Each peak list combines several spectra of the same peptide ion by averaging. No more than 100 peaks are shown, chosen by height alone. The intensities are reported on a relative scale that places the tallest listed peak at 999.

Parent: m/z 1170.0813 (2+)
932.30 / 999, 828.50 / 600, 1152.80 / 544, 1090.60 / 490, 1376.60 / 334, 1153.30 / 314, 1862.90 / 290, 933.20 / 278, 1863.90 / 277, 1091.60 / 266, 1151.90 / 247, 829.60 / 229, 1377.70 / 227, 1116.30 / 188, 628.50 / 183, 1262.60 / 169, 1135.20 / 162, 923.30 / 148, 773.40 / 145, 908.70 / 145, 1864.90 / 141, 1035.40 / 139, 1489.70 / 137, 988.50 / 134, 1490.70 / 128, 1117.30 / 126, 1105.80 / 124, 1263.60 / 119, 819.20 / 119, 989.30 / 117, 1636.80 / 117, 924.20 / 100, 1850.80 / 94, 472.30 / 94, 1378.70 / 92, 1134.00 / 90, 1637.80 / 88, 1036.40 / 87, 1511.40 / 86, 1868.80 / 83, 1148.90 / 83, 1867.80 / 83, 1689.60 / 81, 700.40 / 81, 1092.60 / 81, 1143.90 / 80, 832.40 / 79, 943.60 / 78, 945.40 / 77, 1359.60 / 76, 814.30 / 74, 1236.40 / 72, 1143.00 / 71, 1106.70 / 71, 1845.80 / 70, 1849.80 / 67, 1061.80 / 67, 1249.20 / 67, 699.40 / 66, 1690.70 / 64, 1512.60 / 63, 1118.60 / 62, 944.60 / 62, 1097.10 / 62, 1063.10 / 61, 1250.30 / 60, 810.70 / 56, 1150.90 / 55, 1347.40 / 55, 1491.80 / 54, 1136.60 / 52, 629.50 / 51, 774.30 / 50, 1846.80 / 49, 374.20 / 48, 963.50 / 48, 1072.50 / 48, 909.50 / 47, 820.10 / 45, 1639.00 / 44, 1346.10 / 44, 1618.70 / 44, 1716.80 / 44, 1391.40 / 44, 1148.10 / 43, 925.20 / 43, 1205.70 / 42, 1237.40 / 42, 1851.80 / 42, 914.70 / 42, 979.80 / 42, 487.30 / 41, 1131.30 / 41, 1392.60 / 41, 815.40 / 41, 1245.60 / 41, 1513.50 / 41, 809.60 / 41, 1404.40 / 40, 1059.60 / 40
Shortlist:
1. ESFLPEFINGDFDSIRPEVK - very high, 99%
Mods: none
Chemical formula: C107H159N25O34
Calculated monoisotopic mass: 2338.1481 Da
Matched intensity: 53%
Bond coverage: 13 of 19
Order not fixed by the main ion series: S2-F3, P5-E6, S14-I15, P17-K20
Peak annotations:
472.30  y4
628.50  y5
629.50  y5 13C
819.20  y14^2
828.50  y7
829.60  y7 13C
832.40  b7-18
932.30  y16^2
943.60  y8
945.40  b8-18
963.50  b8
988.50  y17^2
1059.60  b9-18
1072.50  y9-18
1090.60  y9
1091.60  y9 13C
1105.80  y19^2
1205.70  y10
1245.60  y11-17
1262.60  y11
1263.60  y11 13C
1359.60  y12-17
1376.60  y12
1377.70  y12 13C
1489.70  y13
1490.70  y13 13C
1618.70  y14-18
1636.80  y14
1637.80  y14 13C
1845.80  y16-17
1846.80  y16-17 13C
1849.80  b16-18
1850.80  b16-17
1851.80  b16-17 13C
1862.90  y16
1863.90  y16 13C
1867.80  b16
1868.80  b16 13C

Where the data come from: Taxonomy: Rattus norvegicus. Fragmentation by CID. MS2 resolution: low (0.5 m/z tolerance).